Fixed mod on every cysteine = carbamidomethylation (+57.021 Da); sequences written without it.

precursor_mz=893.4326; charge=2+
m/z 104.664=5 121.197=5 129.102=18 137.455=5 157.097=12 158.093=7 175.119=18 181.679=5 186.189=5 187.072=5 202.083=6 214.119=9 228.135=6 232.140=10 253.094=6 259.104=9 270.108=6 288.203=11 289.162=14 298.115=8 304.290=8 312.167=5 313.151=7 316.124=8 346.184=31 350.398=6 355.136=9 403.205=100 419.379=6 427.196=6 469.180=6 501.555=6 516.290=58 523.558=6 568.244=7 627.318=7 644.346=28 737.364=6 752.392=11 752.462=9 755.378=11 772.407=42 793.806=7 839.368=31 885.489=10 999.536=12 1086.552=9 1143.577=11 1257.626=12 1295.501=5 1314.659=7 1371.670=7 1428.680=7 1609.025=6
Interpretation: VGGSGGGGGGGSNIQQLGGGGR (very strong, 99%)
PTMs: none; Formula: C69H116N28O28; Theoretical neutral mass: 1784.8514 Da; Precursor error: -0.4 ppm; Bonds covered: 18 of 21; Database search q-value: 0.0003; Observed mass: 1784.851 Da; Residues the ladder does not order: V1-G2, S4-G5
Labelled peaks:
ion	m/z
y5	403.205
y6	516.290
y8	772.407
y4	346.184
y7	644.346
a2	129.102
y1	175.119
y3	289.162
b2	157.097
y10	999.536
y14	1257.626
y8-NH3	755.378
y12	1143.577
y9	885.489
y2	232.140
b3	214.119
y11	1086.552
int(GSN)	259.104
int(GGSN)	316.124
y16	1371.670
y7-NH3	627.318
y17	1428.680
b9-H2O	568.244
y15	1314.659
y1-NH3	158.093
int(SN)	202.083
int(NI)	228.135

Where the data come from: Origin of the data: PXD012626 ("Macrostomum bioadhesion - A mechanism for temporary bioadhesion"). The biological material was derived from Macrostomum lignano. Recorded for this sample: strain: DV1. The digestion used trypsin. How were the spectra acquired? On Q Exactive, using HCD.